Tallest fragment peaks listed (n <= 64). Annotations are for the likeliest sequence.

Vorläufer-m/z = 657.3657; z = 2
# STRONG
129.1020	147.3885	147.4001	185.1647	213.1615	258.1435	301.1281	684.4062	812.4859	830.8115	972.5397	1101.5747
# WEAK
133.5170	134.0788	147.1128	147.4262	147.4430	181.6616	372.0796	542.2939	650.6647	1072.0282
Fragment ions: 147.1128 -> y1 | 684.4062 -> y6 | 812.4859 -> y7 | 972.5397 -> y8 | 1101.5747 -> y9 | 213.1615 -> b2 | 129.1020 -> y1-H2O | 258.1435 -> y2-NH3 | 542.2939 -> y9-H2O^2+ | 185.1647 -> a2
Candidate: VIEC[+57.0215]KPQALQK, 99%
Modified residues: carbamidomethylation on C4 | Monoisotopic mass: 1312.7173 Da | Mass error: -0.3 ppm | Measured neutral mass: 1312.717 Da | Order not fixed by the main ion series: V1-I2, P6-Q10

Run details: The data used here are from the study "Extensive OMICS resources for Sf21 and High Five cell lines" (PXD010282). Species listed for the study: Spodoptera frugiperda and Trichoplusia ni. Sample conditions: strain: High Five; material: cells; extract: tryptic peptides, high pH reversed-phase prefractionated; method: MaxQuant Andromeda peak list, HCD FTMS. Digestion was done with trypsin. Fragment m/z values are singly charged equivalents where a charge could be assigned, and as recorded otherwise.